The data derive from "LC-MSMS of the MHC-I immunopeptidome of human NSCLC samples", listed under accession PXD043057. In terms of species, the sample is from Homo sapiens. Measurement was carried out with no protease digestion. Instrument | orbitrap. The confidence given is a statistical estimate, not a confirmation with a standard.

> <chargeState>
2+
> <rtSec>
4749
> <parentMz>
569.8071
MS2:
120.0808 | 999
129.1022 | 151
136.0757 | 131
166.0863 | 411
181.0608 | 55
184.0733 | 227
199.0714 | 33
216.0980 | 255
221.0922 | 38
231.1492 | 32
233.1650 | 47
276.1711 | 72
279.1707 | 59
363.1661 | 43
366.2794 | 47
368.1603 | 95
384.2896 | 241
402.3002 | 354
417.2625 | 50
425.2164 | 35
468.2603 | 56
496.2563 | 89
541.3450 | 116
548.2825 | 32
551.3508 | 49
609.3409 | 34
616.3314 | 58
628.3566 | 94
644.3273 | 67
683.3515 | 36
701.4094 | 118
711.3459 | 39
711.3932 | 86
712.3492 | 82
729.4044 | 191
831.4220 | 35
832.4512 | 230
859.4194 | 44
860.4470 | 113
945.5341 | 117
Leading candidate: RLFPNTMLF [99%]
Molecular formula: C54H83N13O12S
Calculated monoisotopic mass: 1137.6005 Da
Mass error: -0.7 ppm
Backbone bonds with an ion: 5 of 8
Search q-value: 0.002
Protein: Lysosomal acid glucosylceramidase (GBA1, P04062)
Position in protein: 368-376
Neutral mass: 1137.600 Da
Annotated peaks: 166.09: y1; 279.17: y2; 417.26: b3; 628.36: b5; 729.40: b6; 860.45: b7; 711.39: b6-H2O; 701.41: a6; 832.45: a7; 120.08: imm. F